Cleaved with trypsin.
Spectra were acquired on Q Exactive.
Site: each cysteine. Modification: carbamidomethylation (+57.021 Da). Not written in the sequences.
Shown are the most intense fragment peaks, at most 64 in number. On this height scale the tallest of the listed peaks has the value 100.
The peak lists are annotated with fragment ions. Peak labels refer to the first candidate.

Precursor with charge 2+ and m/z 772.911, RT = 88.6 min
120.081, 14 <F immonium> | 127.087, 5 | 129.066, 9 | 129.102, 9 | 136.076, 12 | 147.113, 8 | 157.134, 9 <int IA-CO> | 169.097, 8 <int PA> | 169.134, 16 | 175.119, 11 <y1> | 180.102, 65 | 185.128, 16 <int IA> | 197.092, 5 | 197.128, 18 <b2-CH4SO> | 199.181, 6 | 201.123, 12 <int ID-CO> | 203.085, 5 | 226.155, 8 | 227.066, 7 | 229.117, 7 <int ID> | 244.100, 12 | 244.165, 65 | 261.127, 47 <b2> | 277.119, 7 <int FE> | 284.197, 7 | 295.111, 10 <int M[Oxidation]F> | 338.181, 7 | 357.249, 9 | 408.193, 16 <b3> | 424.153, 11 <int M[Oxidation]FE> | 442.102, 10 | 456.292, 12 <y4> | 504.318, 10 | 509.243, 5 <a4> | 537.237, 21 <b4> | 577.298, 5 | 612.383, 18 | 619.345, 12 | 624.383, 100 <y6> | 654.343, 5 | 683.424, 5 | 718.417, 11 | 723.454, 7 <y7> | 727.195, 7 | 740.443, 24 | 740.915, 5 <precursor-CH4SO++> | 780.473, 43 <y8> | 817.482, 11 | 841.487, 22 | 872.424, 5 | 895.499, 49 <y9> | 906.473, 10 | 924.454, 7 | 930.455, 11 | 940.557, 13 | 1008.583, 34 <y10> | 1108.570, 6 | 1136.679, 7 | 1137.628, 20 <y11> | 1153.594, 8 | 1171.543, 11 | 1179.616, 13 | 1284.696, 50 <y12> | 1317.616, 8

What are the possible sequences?
IM[Oxidation]FEIDGVPAPIAR
P(correct): 0.99